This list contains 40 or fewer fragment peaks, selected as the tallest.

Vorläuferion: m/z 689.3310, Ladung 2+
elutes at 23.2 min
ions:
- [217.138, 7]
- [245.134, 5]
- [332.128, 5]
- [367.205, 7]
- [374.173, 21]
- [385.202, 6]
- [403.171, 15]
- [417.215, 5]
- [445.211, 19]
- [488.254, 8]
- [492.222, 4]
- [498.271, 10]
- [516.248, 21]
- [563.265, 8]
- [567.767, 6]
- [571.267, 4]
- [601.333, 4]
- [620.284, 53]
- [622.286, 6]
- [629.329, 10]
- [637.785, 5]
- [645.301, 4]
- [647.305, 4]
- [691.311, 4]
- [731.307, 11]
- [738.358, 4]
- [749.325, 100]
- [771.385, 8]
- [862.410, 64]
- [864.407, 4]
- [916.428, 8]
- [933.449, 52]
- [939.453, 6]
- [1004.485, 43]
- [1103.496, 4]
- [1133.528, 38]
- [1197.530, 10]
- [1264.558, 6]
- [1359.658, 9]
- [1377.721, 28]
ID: LMEAAIEGC[+57.0215]QQK - 0.99
Mass error: +3.4 ppm
Share of listed intensity explained: 77%
Backbone bonds with an ion: 9 of 11
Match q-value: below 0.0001
Protein's organism: Flavobacterium johnsoniae
Stretches of unproven order: C9-Q10, Q11-K12
Interpreted peaks: 217.138 = a2, 245.134 = b2, 332.128 = internal MEA, 374.173 = b3, 417.215 = a4, 445.211 = b4, 488.254 = a5, 516.248 = b5, 563.265 = y4, 620.284 = y5, 629.329 = b6, 731.307 = y6-H2O, 749.325 = y6, 862.410 = y7, 916.428 = y8-NH3, 933.449 = y8, 1004.485 = y9, 1103.496 = b10, 1133.528 = y10, 1264.558 = y11

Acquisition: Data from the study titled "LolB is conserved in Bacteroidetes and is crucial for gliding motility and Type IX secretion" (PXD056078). The specimen is from Flavobacterium johnsoniae. The sample was digested using trypsin. The mass spectrometer used for acquisition was timsTOF Pro.